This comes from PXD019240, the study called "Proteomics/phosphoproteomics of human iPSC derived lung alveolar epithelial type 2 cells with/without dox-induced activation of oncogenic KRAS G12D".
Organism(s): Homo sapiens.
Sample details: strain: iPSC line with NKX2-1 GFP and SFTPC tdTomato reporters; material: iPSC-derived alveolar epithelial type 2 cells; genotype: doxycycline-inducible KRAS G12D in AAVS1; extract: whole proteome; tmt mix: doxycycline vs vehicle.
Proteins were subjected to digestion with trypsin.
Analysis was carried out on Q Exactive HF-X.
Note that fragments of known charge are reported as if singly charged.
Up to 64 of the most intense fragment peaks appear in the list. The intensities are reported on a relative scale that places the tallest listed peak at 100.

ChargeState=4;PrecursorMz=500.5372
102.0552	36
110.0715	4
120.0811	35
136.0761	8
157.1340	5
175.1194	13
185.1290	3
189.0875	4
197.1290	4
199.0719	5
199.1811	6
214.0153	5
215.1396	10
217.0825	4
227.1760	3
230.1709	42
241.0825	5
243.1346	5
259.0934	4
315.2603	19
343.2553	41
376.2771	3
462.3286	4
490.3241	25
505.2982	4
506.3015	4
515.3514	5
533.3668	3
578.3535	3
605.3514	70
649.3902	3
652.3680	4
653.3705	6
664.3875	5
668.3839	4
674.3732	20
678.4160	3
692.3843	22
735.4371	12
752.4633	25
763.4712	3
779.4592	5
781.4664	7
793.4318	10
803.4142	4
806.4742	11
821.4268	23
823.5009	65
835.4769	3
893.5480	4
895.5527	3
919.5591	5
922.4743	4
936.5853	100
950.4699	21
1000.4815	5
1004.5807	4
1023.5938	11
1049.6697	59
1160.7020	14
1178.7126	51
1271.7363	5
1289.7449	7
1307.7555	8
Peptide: [+229.1629]-IFDSEEILAGYK[+229.1629]R
Confidence: 99%
Next best: nothing close
PTMs: a TMT 6/10/11-plex tag on the N-terminus and a TMT 6/10/11-plex tag on K12
Chemical formula: C86[13C]8H149N19[15N]2O26
Theoretical neutral mass: 1998.1192 Da
Precursor error: +0.3 ppm
Protein: Asparagine--tRNA ligase, cytoplasmic (NARS1, O43776)
Protein's organism: Homo sapiens
Neutral mass: 1998.120 Da
Labelled peaks: {"102.0552": "immonium E", "120.0811": "immonium F", "136.0761": "immonium Y", "157.1340": "int. LA-CO", "175.1194": "y1", "185.1290": "int. LA", "189.0875": "int. SE-CO", "199.0719": "int. SE-H2O", "199.1811": "int. IL-CO", "215.1396": "int. EI-CO", "217.0825": "int. SE", "227.1760": "int. IL", "230.1709": "whole tag", "241.0825": "int. EE-H2O", "243.1346": "int. EI", "259.0934": "int. EE", "315.2603": "a1", "343.2553": "b1", "462.3286": "a2", "490.3241": "b2", "515.3514": "y2-NH3", "578.3535": "int. GYK[+229.1629]", "605.3514": "b3", "649.3902": "int. AGYK[+229.1629]", "664.3875": "a4", "674.3732": "b4-H2O", "678.4160": "y3-NH3", "692.3843": "b4", "735.4371": "y4-NH3", "752.4633": "y4", "793.4318": "a5", "803.4142": "b5-H2O", "806.4742": "y5-NH3", "821.4268": "b5", "823.5009": "y5", "919.5591": "y6-NH3", "922.4743": "a6", "936.5853": "y6", "950.4699": "b6", "1049.6697": "y7", "1160.7020": "y8-H2O", "1178.7126": "y8", "1289.7449": "y9-H2O", "1307.7555": "y9"}